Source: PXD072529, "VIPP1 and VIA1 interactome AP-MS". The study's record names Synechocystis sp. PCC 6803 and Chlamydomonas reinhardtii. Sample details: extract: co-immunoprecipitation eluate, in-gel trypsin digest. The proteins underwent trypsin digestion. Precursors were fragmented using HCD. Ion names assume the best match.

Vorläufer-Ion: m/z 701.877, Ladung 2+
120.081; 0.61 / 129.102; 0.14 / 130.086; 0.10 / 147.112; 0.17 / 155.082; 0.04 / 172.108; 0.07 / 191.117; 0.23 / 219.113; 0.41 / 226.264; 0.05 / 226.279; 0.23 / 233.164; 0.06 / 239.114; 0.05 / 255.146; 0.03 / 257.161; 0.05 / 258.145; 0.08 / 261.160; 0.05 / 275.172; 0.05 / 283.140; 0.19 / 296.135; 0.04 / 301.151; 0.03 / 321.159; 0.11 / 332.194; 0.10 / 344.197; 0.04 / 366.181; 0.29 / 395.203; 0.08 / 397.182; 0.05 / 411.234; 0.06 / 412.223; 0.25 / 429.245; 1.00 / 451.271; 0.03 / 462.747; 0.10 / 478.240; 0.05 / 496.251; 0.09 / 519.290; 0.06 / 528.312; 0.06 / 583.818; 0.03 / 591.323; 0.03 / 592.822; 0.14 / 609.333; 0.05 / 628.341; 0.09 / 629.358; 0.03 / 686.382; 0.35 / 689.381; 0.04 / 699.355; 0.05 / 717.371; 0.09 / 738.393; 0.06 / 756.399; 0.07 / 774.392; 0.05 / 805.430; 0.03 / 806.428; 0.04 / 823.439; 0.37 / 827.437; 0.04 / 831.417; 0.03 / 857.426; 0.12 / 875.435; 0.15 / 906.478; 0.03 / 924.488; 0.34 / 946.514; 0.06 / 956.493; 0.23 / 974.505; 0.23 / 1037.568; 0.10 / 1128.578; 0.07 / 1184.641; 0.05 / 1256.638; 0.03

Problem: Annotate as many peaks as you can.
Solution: y1 +K = 147.112 | y2 +Q = 275.172 | y3 +G = 332.194 | y4 +P = 429.245 | y5 +V = 528.312 | y6 +T = 629.358 | y7 +G = 686.382 | y8 +H = 823.439 | y8++ = 412.223 | y9 +T = 924.488 | y9++ = 462.747 | y10 +L = 1037.568 | y10++ = 519.290 | y11 +F = 1184.641 | y11++ = 592.822 | y12++ +A = 628.341 | b2 +FA = 219.113 | b3 +F = 366.181 | b6 +LTH = 717.371 | b7 +G = 774.392 | b8 +T = 875.435 | b9 +V = 974.505 | b11 +PG = 1128.578 | b12 +Q = 1256.638 | y1-H2O = 129.102 | y1-NH3 = 130.086 | y2-H2O = 257.161 | y2-NH3 = 258.145 | y4-H2O = 411.234 | y8-H2O = 805.430 | y9-H2O = 906.478 | y11-H2O++ = 583.818 | b6-H2O = 699.355 | b8-H2O = 857.426 | b9-H2O = 956.493 | a2 = 191.117 | a9 = 946.514 | internal PG = 155.082 | internal FL-CO = 233.164 | internal TH = 239.114 | internal FL = 261.160 | internal PGQ = 283.140 | internal THG = 296.135 | internal HGTV = 395.203 | internal THGT = 397.182 | imm(F) = 120.081

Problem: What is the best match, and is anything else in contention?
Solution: FAFLTHGTVPGQK
Match confidence: very strong, 99%

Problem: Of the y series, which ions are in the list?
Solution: y1, y2, y3, y4, y5, y6, y7, y8, y9, y10, y11 and y12.